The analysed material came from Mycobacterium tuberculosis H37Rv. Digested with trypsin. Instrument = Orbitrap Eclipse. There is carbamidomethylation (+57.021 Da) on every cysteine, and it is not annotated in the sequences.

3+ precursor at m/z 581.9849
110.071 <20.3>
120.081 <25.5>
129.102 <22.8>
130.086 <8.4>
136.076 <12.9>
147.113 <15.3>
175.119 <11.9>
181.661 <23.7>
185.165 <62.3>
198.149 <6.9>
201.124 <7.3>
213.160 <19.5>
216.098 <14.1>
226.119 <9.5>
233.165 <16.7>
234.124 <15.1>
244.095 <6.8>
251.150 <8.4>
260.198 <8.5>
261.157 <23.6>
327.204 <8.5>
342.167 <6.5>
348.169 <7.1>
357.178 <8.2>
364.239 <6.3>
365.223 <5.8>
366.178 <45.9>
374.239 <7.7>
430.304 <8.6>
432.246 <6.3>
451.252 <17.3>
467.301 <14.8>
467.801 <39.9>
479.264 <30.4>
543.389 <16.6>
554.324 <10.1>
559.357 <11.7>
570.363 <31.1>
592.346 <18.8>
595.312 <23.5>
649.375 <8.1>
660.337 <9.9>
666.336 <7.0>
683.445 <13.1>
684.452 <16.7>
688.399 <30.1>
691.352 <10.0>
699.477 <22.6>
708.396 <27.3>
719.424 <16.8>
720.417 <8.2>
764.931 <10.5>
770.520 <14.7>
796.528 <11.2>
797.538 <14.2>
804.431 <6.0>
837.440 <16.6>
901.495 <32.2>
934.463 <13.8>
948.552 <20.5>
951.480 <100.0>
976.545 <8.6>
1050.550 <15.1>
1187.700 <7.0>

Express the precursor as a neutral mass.
Neutral mass: 1742.933 Da; formula: (m/z − 1.00728) × 3.

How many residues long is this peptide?
Its length is 17 residues.

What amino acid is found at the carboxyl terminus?
It is lysine (K).

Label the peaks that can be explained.
147.11 y1 +K, 260.20 y2 +I, 430.30 y4 +GL, 543.39 y5 +L, 699.48 y7 +GV, 770.52 y8 +A, 1187.70 y12, 764.93 y15 2+ +FGH, 216.10 b2 +TN, 129.10 y1-H2O, 130.09 y1-NH3, 110.07 immonium H, 120.08 immonium F

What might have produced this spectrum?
{"TNFGHTQSTAGVLGLIK": 0.99}
Apparently also in the isolation window: DLHIIPVLNK, 2+, precursor 581.35. Ions: 261.16 y2, 366.18 b3, 374.24 y3, 479.26 b4, 570.36 y5, 592.35 b5, 683.45 y6, 796.53 y7